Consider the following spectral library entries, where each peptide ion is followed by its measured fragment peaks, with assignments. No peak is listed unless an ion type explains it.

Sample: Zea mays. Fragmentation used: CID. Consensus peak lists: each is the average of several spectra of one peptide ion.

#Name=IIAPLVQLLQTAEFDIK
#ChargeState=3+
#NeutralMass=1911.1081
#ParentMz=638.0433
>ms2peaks
199.177 : 10 a2
227.171 : 13 b2
298.207 : 12 b3
310.207 : 10 int. PLV
375.217 : 9 y3
381.244 : 9 int. APLV
438.263 : 24 int. PLVQ
467.229 : 10 y8-H2O 2+
508.341 : 27 b5
522.284 : 23 y4
551.346 : 33 int. PLVQL
607.407 : 34 b6
651.326 : 31 y5
653.343 : 8 y11 2+
664.428 : 19 int. PLVQLL
722.361 : 55 y6
798.942 : 9 y14-H2O 2+
799.438 : 11 y14-NH3 2+
807.947 : 27 y14 2+
823.407 : 100 y7
834.459 : 10 y15-H2O 2+
843.465 : 24 y15 2+
848.548 : 53 b8
933.453 : 12 y8-H2O
934.441 : 41 y8-NH3
951.464 : 90 y8
961.634 : 10 b9
1064.547 : 37 y9
1177.630 : 13 y10
Confidence in the match: confident, 99%

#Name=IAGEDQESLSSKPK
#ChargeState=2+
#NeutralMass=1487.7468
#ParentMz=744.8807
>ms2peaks
244.160 : 17 y2
459.282 : 14 y4
486.212 : 26 b5
546.313 : 54 y5
559.779 : 16 y10 2+
614.266 : 21 b6
652.809 : 100 y12 2+
659.398 : 29 y6
679.824 : 24 y13-NH3 2+
688.329 : 100 y13 2+
735.868 : 34 precursor-H2O 2+
736.362 : 40 precursor-NH3 2+
812.331 : 11 b8-H2O
830.340 : 19 b8
875.471 : 54 y8
943.422 : 13 b9
986.504 : 11 y9-NH3
1003.534 : 28 y9
1118.554 : 40 y10
1245.581 : 9 b12
1247.603 : 11 y11
1304.620 : 23 y12
1305.624 : 24 y12 isotope
Confidence in the match: confident, 99%

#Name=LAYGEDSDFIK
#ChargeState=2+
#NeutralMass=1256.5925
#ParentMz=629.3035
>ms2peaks
348.185 : 2 b3
407.258 : 8 y3
522.284 : 5 y4
537.234 : 17 y9 2+
609.314 : 16 y5
724.339 : 29 y6
736.303 : 4 b7
835.366 : 4 y7-H2O
851.328 : 2 b8
853.380 : 26 y7
892.391 : 5 y8-H2O
910.402 : 100 y8
998.395 : 2 b9
1055.455 : 3 y9-H2O
1073.463 : 62 y9
1144.501 : 25 y10
Confidence in the match: confident, 99%

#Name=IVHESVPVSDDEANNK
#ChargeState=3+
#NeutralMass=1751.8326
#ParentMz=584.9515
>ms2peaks
350.210 : 7 b3
375.189 : 6 y3
381.705 : 15 b7 2+
446.230 : 11 y4
479.254 : 8 b4
544.737 : 20 y10 2+
548.273 : 14 b5-H2O
566.285 : 20 b5
575.268 : 11 y5
637.356 : 12 a6
647.343 : 68 b6-H2O
665.352 : 90 b6
690.294 : 29 y6
762.403 : 7 b7
805.323 : 30 y7
861.472 : 16 b8
874.343 : 11 y8-H2O
892.350 : 100 y8
991.419 : 16 y9
1088.470 : 5 y10
Confidence in the match: confident, 99%

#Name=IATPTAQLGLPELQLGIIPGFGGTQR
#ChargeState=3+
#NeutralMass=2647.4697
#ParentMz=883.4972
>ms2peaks
410.202 : 11 y8 2+
468.237 : 13 int. PELQ
518.260 : 5 y5
555.306 : 6 b6
665.332 : 6 y6
683.362 : 11 b7
722.347 : 8 y7
796.446 : 13 b8
819.399 : 100 y8
841.954 : 6 y16 2+
853.466 : 8 b9
932.483 : 23 y9
948.540 : 5 b10-H2O
966.548 : 29 b10
1045.566 : 6 y10
1102.585 : 20 y11
1192.641 : 5 b12
1215.670 : 5 y12
Confidence in the match: confident, 99%